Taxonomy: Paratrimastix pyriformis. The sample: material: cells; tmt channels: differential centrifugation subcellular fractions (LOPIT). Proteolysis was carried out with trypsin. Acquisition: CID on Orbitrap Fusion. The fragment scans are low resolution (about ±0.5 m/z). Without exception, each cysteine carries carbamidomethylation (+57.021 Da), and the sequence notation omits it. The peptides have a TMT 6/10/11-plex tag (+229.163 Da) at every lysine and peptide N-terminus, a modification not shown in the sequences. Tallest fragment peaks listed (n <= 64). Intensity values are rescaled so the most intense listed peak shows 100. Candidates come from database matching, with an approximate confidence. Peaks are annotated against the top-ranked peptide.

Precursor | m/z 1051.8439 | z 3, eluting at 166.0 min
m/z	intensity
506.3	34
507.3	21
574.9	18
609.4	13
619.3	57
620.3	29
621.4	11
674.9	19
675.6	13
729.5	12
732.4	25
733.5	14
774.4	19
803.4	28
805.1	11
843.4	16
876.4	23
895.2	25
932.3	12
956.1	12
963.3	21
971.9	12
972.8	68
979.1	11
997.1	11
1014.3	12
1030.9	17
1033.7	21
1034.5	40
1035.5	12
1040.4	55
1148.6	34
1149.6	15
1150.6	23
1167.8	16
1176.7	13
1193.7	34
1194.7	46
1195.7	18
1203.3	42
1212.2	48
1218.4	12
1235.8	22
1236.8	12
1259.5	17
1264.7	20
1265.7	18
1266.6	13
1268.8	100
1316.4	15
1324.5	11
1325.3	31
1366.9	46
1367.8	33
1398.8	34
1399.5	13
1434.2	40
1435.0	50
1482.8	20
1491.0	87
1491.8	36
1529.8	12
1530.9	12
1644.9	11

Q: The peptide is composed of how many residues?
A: 27 residues in total.

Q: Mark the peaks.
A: y4 506.3, y5 619.3, y5 isotope 620.3, b5 729.5, y6 732.4, y6 isotope 733.5, y7 803.4, b6 876.4, b15++ 895.2, y8 932.3, b17-H2O++ 971.9, b9 1148.6, b9 isotope 1149.6, y10 1193.7, y11 1264.7, y11 isotope 1265.7, b23++ 1324.5, b12 1529.8, b12 isotope 1530.9

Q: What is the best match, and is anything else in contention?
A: LLGTDFSNASMYDGSTACTEAILM(ox)ALR, probability 99%

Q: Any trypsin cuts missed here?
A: There are none.

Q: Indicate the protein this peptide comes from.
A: glycine dehydrogenase (aminomethyl-transferring) (PAPYR_3126, A0ABQ8UMW0), residues 152 to 178; the same sequence is also encoded elsewhere (other genes: 1).